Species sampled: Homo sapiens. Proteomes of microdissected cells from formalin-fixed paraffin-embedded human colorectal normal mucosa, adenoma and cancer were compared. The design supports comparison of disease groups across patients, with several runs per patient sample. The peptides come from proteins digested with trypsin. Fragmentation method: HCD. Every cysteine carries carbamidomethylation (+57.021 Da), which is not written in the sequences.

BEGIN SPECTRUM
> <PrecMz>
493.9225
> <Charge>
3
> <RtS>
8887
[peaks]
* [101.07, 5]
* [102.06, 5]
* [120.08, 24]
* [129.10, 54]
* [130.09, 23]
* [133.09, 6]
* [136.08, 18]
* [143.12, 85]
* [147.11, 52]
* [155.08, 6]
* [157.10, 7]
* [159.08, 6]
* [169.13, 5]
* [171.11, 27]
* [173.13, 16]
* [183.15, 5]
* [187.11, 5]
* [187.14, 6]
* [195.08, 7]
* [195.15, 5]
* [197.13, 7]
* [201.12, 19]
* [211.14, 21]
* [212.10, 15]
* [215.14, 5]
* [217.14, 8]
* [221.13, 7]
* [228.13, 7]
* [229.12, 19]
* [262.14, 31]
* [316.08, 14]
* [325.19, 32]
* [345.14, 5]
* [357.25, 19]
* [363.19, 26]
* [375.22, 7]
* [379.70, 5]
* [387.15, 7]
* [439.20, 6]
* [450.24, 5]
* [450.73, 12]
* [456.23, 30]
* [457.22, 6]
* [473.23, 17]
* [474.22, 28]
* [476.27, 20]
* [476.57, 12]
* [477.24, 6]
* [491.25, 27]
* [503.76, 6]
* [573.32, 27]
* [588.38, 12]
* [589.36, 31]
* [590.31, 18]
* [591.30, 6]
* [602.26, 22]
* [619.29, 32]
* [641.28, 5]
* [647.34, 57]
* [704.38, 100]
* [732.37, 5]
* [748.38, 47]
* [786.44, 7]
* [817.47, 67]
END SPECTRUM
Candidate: NPLMYLTGVQTDK (prob. 99%)
Modifications: none
Calculated mass: 1478.7439 Da
Share of listed intensity explained: 60%
Cleavages seen: 11 of 12
Taxon: Homo sapiens
Annotated peaks: {"imm. Q": 101.07, "y1-H2O": 129.10, "y1-NH3": 130.09, "imm. Y": 136.08, "y1": 147.11, "internal GV": 157.10, "internal TG": 159.08, "internal PL-CO": 183.15, "internal LT-CO": 187.14, "b2-NH3": 195.08, "internal LT-H2O": 197.13, "internal PL": 211.14, "b2": 212.10, "internal LT": 215.14, "internal VQ": 228.13, "y2": 262.14, "b3": 325.19, "internal QTD": 345.14, "y3": 363.19, "b4-NH3": 439.20, "b4": 456.23, "y4-H2O": 473.23, "y4-NH3": 474.22, "y4": 491.25, "y9-H2O²⁺": 503.76, "y5": 590.31, "a5": 591.30, "b5-NH3": 602.26, "b5": 619.29, "y6": 647.34, "a6": 704.38, "b6": 732.37, "y7": 748.38}